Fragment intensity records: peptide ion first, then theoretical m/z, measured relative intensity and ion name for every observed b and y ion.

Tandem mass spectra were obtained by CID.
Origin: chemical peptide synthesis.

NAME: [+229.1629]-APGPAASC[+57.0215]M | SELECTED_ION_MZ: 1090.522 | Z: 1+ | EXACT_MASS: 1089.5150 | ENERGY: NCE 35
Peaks
455.282 -- 20 = b_3
552.334 -- 10 = b_4
623.371 -- 70 = b_5
636.248 -- 90 = y_6
693.269 -- 20 = y_7
694.409 -- 70 = b_6
781.441 -- 50 = b_7
790.322 -- 999 = y_8
941.471 -- 60 = b_8

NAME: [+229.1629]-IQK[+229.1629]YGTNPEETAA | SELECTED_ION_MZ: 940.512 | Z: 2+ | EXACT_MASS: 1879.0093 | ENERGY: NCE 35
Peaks
343.254 -- 30 = b_1
471.313 -- 30 = b_2
575.355 -- 40 = b_6^2+
617.278 -- 70 = y_6
632.377 -- 290 = b_7^2+
680.903 -- 40 = b_8^2+
731.321 -- 70 = y_7
745.424 -- 549 = b_9^2+
809.946 -- 999 = b_10^2+
828.571 -- 90 = b_3
832.368 -- 60 = y_8
860.470 -- 769 = b_11^2+
889.390 -- 20 = y_9
895.988 -- 599 = b_12^2+
991.634 -- 80 = b_4
1048.656 -- 40 = b_5
1052.453 -- 20 = y_10
1149.703 -- 80 = b_6
1263.746 -- 350 = b_7
1409.711 -- 20 = y_11
1489.842 -- 10 = b_9
1537.770 -- 30 = y_12
1618.884 -- 10 = b_10

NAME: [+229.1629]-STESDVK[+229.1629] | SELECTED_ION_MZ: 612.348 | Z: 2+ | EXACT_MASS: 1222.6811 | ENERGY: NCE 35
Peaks
317.202 -- 70 = b_1
376.276 -- 220 = y_1
418.250 -- 40 = b_2
475.344 -- 999 = y_2
547.292 -- 160 = b_3
590.371 -- 210 = y_3
634.325 -- 30 = b_4
677.403 -- 180 = y_4
749.352 -- 969 = b_5
806.446 -- 80 = y_5
848.420 -- 90 = b_6
907.493 -- 120 = y_6

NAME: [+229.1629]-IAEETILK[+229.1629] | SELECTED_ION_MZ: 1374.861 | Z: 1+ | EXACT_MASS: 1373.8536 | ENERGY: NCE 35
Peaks
414.291 -- 40 = b_2
489.360 -- 230 = y_2
543.334 -- 170 = b_3
602.444 -- 120 = y_3
672.377 -- 330 = b_4
703.492 -- 240 = y_4
773.424 -- 679 = b_5
832.534 -- 210 = y_5
886.508 -- 869 = b_6
961.577 -- 140 = y_6
999.592 -- 999 = b_7
1032.614 -- 430 = y_7

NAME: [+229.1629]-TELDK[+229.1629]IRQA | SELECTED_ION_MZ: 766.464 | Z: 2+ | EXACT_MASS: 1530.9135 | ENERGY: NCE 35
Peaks
331.218 -- 50 = b_1
374.215 -- 40 = y_3
422.782 -- 270 = y_5^2+
460.260 -- 140 = b_2
480.295 -- 20 = y_6^2+
487.299 -- 40 = y_4
523.318 -- 30 = b_5^2+
536.837 -- 120 = y_7^2+
573.345 -- 90 = b_3
579.860 -- 70 = b_6^2+
601.359 -- 50 = y_8^2+
657.911 -- 340 = b_7^2+
688.371 -- 999 = b_4
721.940 -- 180 = b_8^2+
844.557 -- 789 = y_5
959.584 -- 80 = y_6
1045.629 -- 40 = b_5
1072.668 -- 130 = y_7
1158.714 -- 60 = b_6
1201.710 -- 70 = y_8
1314.815 -- 10 = b_7

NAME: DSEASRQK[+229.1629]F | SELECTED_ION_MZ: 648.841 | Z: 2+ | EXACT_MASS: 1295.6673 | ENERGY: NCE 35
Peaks
332.109 -- 10 = b_3
387.672 -- 10 = b_7^2+
403.146 -- 20 = b_4
404.256 -- 10 = y_4^2+
447.772 -- 20 = y_5^2+
483.290 -- 260 = y_6^2+
523.344 -- 80 = y_2
547.811 -- 20 = y_7^2+
566.301 -- 130 = b_8^2+
591.327 -- 999 = y_8^2+
651.403 -- 10 = y_3
774.338 -- 10 = b_7
894.536 -- 10 = y_5

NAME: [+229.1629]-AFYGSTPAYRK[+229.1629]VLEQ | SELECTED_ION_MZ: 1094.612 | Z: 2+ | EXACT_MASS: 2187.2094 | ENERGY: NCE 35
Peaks
448.276 -- 80 = b_2
582.851 -- 30 = y_7^2+
611.339 -- 70 = b_3
666.896 -- 20 = y_9^2+
668.361 -- 50 = b_4
672.351 -- 10 = b_10^2+
717.419 -- 10 = y_10^2+
755.393 -- 80 = b_5
789.446 -- 10 = y_12^2+
845.529 -- 40 = y_5
850.980 -- 110 = b_11^2+
856.440 -- 100 = b_6
870.978 -- 50 = y_13^2+
900.514 -- 280 = b_12^2+
944.512 -- 90 = y_14^2+
957.056 -- 340 = b_13^2+
1001.630 -- 30 = y_6
1021.577 -- 999 = b_14^2+
1024.530 -- 30 = b_8
1164.694 -- 30 = y_7
1187.593 -- 30 = b_9
1235.731 -- 20 = y_8
1332.784 -- 190 = y_9
1343.695 -- 40 = b_10
1433.831 -- 40 = y_10
1520.863 -- 20 = y_11
1577.885 -- 90 = y_12
1740.948 -- 50 = y_13
1888.017 -- 50 = y_14

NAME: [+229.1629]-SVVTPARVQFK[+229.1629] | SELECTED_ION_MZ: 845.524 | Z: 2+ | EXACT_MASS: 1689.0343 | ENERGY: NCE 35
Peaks
317.202 -- 340 = b_1
376.276 -- 250 = y_1
416.271 -- 579 = b_2
453.790 -- 10 = y_5^2+
470.793 -- 50 = b_7^2+
489.308 -- 40 = y_6^2+
515.339 -- 639 = b_3
523.344 -- 200 = y_2
537.835 -- 140 = y_7^2+
584.356 -- 110 = b_9^2+
588.359 -- 170 = y_8^2+
616.387 -- 569 = b_4
637.893 -- 70 = y_9^2+
651.403 -- 170 = y_3
657.890 -- 100 = b_10^2+
687.427 -- 80 = y_10^2+
713.440 -- 20 = b_5
750.471 -- 270 = y_4
784.477 -- 60 = b_6
906.572 -- 50 = y_5
940.578 -- 130 = b_7
977.609 -- 40 = y_6
1039.646 -- 60 = b_8
1074.662 -- 999 = y_7
1167.705 -- 120 = b_9
1175.710 -- 659 = y_8
1274.778 -- 539 = y_9
1314.773 -- 180 = b_10
1373.847 -- 230 = y_10

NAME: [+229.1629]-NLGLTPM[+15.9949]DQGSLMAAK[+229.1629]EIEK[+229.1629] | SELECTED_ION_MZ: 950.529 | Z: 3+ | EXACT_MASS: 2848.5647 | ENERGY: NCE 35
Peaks
376.276 -- 222 = y_1
457.297 -- 111 = b_2
514.319 -- 222 = b_3
618.402 -- 111 = y_3
627.403 -- 222 = b_4
728.450 -- 555 = b_5
747.445 -- 222 = y_4
817.981 -- 111 = y_11^2+
882.010 -- 999 = y_12^2+
1061.568 -- 444 = y_15^2+
1087.566 -- 222 = b_8
1104.703 -- 111 = y_5
1116.592 -- 111 = b_17^2+
1175.740 -- 111 = y_6
1197.145 -- 222 = y_18^2+
1237.655 -- 111 = b_19^2+
1246.777 -- 111 = y_7

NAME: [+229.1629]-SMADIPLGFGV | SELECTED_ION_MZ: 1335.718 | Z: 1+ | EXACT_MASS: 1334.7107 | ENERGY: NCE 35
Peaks
448.243 -- 30 = b_2
519.280 -- 50 = b_3
589.334 -- 80 = y_6
634.307 -- 999 = b_4
702.419 -- 40 = y_7
747.391 -- 879 = b_5
844.444 -- 50 = b_6
957.528 -- 180 = b_7
1014.549 -- 130 = b_8
1161.618 -- 390 = b_9
1218.639 -- 190 = b_10